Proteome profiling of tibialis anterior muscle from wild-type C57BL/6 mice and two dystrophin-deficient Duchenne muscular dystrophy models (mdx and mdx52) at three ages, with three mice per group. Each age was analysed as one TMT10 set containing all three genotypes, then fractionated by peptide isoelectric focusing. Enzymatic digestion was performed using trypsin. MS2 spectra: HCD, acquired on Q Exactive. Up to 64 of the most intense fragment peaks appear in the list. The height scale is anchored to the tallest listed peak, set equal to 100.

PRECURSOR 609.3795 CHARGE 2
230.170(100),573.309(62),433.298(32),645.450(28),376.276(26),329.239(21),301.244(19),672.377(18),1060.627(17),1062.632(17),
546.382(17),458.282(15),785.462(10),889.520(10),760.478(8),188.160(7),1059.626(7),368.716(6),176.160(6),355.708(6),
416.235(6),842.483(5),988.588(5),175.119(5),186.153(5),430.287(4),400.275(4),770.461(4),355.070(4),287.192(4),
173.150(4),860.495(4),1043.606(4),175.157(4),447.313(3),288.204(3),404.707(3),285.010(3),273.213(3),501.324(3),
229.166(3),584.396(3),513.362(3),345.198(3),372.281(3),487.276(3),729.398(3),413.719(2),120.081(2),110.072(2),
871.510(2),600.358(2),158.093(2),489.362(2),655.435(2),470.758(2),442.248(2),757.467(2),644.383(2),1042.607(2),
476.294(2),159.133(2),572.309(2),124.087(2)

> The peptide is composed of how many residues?
7 residues in total.

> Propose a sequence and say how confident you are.
[TMT6plex]-VEDVLGK[TMT6plex]
Assignment confidence: secure, 99%

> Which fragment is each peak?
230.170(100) tag ion,573.309(62) b3,433.298(32) y2,645.450(28) y4,376.276(26) y1,329.239(21) b1,301.244(19) a1,672.377(18) b4,1060.627(17) unknown,1062.632(17) unknown,
546.382(17) y3,458.282(15) b2,785.462(10) b5,889.520(10) y6,760.478(8) y5,188.160(7) unknown,1059.626(7) unknown,368.716(6) unknown,176.160(6) unknown,355.708(6) unknown,
416.235(6) unknown,842.483(5) b6,988.588(5) unknown,175.119(5) unknown,186.153(5) unknown,430.287(4) a2,400.275(4) unknown,770.461(4) unknown,355.070(4) unknown,287.192(4) unknown,
173.150(4) unknown,860.495(4) unknown,1043.606(4) unknown,175.157(4) unknown,447.313(3) unknown,288.204(3) unknown,404.707(3) unknown,285.010(3) unknown,273.213(3) unknown,501.324(3) unknown,
229.166(3) unknown,584.396(3) unknown,513.362(3) unknown,345.198(3) unknown,372.281(3) unknown,487.276(3) unknown,729.398(3) unknown,413.719(2) unknown,120.081(2) unknown,110.072(2) unknown,
871.510(2) y6-H2O,600.358(2) unknown,158.093(2) unknown,489.362(2) unknown,655.435(2) unknown,470.758(2) unknown,442.248(2) unknown,757.467(2) a5,644.383(2) a4,1042.607(2) unknown,
476.294(2) unknown,159.133(2) unknown,572.309(2) unknown,124.087(2) unknown

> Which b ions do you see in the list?
b1, b2, b3, b4, b5 and b6.

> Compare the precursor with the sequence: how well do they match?
The m/z calculates to 609.3789, so the error is +1.0 ppm.